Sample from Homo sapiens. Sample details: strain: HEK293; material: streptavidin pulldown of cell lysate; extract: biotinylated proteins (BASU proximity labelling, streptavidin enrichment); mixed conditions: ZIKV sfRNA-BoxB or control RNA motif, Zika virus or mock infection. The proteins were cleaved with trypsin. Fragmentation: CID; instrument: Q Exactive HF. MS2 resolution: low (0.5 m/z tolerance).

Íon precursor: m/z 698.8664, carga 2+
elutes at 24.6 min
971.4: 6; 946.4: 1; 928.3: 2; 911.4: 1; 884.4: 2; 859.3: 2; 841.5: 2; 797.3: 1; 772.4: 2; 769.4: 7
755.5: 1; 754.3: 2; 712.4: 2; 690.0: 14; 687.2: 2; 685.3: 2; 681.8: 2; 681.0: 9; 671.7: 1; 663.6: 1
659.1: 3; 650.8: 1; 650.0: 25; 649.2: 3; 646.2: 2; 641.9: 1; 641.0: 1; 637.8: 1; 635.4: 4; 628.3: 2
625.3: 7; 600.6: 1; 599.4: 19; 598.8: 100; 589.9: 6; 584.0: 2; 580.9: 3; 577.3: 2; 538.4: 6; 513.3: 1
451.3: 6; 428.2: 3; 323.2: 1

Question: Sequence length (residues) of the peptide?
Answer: Its length is 11 residues.

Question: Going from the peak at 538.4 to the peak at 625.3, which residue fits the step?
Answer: The match is serine (S): gap 86.9, residue mass 87.0.

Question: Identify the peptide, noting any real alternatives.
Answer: VTPQSDGSSSK(+304.21)
Match confidence: 0.99
Next best: none found

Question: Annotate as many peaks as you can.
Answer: y1+ at 451.3, y2+ at 538.4, y9-H2O++ at 589.9, y9++ at 598.8, y3+ at 625.3, b6+ at 628.3, y10++ at 649.2, prec-H2O++ at 690.0, y5+ at 769.4, b8+ at 772.4, y7+ at 971.4

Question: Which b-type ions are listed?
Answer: b6 and b8.

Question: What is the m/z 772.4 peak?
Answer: m/z 772.4, ion b8+, the first 8 residues (VTPQSDGS), charge 1+.

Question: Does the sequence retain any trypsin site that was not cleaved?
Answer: The peptide contains none.

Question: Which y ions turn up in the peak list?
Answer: y1, y2, y3, y5, y7, y9 and y10.